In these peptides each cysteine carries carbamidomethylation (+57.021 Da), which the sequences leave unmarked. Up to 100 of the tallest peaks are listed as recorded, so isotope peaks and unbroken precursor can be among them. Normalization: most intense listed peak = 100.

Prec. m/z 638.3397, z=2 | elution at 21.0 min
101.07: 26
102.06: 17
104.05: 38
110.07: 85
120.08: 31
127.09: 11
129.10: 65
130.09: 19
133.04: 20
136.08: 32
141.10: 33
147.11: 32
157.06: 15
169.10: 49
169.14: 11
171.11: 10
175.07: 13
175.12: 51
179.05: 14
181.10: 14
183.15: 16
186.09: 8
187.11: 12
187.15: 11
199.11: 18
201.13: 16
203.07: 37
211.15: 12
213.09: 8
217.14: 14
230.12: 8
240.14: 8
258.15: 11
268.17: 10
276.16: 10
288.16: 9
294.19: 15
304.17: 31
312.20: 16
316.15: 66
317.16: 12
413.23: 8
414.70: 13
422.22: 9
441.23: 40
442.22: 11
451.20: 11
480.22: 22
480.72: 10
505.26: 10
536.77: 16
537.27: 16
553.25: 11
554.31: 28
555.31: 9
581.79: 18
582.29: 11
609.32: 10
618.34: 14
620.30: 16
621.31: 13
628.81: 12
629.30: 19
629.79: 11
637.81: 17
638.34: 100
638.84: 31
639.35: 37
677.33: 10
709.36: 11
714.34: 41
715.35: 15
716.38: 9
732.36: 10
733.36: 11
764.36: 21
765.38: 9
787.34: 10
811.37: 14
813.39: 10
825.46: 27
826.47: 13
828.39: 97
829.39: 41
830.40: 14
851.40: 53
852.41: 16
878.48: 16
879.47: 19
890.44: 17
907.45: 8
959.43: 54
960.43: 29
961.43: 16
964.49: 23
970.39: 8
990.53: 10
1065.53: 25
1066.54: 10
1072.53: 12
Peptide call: LPTISSSAENTR
Conf.: probable
Modified residues: none | Explained intensity: 18% | Bond coverage: 7 of 11 | Source protein: Lamina-associated polypeptide 2, isoform alpha (TMPO, P42166) | Protein's organism: Homo sapiens | Measured neutral mass: 1274.665 Da | Cleavage: one end was not made by the enzyme | Residues the ladder does not order: S7-T11
Annotation: 102.06: Imm-E; 175.12: y1; 183.15: a2; 211.15: b2; 312.20: b3; 581.79: y11++; 582.29: y11++ M+1; 638.34: precursor++; 677.33: y6; 764.36: y7; 851.40: y8; 964.49: y9; 1065.53: y10; 1066.54: y10 M+1

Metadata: The specimen is from Homo sapiens. Conditions of this sample: strain: HK-2; material: cells. Digestion enzyme: trypsin. MS/MS on Q Exactive, fragmentation by HCD.